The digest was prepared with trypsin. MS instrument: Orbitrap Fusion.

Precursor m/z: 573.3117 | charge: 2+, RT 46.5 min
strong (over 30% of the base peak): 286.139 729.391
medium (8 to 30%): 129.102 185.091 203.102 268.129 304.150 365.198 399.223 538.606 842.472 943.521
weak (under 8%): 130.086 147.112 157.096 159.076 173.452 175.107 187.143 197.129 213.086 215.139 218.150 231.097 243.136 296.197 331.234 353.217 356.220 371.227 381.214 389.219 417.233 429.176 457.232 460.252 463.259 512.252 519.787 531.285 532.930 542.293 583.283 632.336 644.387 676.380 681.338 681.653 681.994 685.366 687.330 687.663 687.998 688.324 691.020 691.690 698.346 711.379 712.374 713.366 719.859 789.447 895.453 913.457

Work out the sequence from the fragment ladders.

With a charge of 2+, the precursor at m/z 573.3117 amounts to 1144.609 Da as a neutral molecule.

y-ion series, C-terminus onward, starting at 19.018 (water plus a proton):
y1 147.112: +128.094 = K
y2 218.150: +71.038 = A
y4 389.219: +171.069 = a mass that would fit G + N
y5 460.252: +71.033 = A
y6 531.285: +71.033 = A
y7 632.336: +101.051 = T
y8 729.391: +97.055 = P
y9 842.472: +113.081 = L/I
y10 943.521: +101.049 = T
What remains between the final y ion and the whole peptide (MH+)? 202.10 = a mass that would fit A + M, or C + V, or T + T

b-ion series, N-terminus onward, starting at 1.007 (a proton):
b2 203.102: +202.095 = a mass that would fit A + M, or C + V, or T + T
b3 304.150: +101.048 = T
b4 417.233: +113.083 = L/I

The steps fix {202.095}TLPTAA{171.069}AK, where a mass stands for residues that they leave open. L = Leu or Ile.

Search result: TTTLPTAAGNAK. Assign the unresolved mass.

TT weighs 202.095, for the gap of 202.095.
GN weighs 171.064, for the gap of 171.069.
The whole peptide comes to 1144.609 Da, against 1144.609 measured.

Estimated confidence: secure, 99%
What each peak is:
147.11: y1 +K
218.15: y2 +A
389.22: y4 +GN
460.25: y5 +A
531.29: y6 +A
632.34: y7 +T
729.39: y8 +P
365.20: y8(2+)
842.47: y9 +L
943.52: y10 +T
203.10: b2 +TT
304.15: b3 +T
417.23: b4 +L
129.10: y1-18
130.09: y1-17
711.38: y8-18
463.26: y10-18(2+)
185.09: b2-18
286.14: b3-18
399.22: b4-18
175.11: a2
187.14: internal TL-28
197.13: internal TL-18
215.14: internal TL